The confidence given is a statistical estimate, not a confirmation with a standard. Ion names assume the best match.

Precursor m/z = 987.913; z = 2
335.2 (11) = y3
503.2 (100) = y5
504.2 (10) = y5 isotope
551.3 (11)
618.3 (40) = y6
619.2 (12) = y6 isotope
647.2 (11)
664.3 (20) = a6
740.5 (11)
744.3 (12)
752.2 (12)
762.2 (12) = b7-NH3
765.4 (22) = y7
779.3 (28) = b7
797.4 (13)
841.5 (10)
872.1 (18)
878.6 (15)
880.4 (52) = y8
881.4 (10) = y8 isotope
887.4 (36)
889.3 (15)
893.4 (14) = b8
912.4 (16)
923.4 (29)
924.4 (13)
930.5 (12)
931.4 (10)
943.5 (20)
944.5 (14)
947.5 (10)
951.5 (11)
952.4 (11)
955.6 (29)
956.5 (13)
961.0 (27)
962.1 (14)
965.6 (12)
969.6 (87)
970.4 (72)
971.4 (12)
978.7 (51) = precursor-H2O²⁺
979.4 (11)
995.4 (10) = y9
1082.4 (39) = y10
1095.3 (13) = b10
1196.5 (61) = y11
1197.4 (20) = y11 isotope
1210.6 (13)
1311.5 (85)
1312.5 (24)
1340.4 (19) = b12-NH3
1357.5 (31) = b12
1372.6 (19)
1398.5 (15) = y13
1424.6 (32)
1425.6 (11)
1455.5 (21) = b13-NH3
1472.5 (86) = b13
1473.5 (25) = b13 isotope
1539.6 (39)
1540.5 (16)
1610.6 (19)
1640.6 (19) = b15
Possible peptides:
1. NYADLDSNSDDFDPASTK (0.80)
2. NYADLSDNSDDFDPASTK (0.20)
Two adjacent residues could be the other way round.

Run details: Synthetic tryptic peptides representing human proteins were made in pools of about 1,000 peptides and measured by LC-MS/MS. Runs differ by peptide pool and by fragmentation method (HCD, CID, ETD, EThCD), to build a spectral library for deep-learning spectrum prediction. The sample: run type: standard; material: synthetic tryptic peptide pool. Data were collected with CID fragmentation on Orbitrap Fusion ETD. Low-resolution MS/MS; allow 0.5 m/z on fragment masses. Origin: chemical peptide synthesis.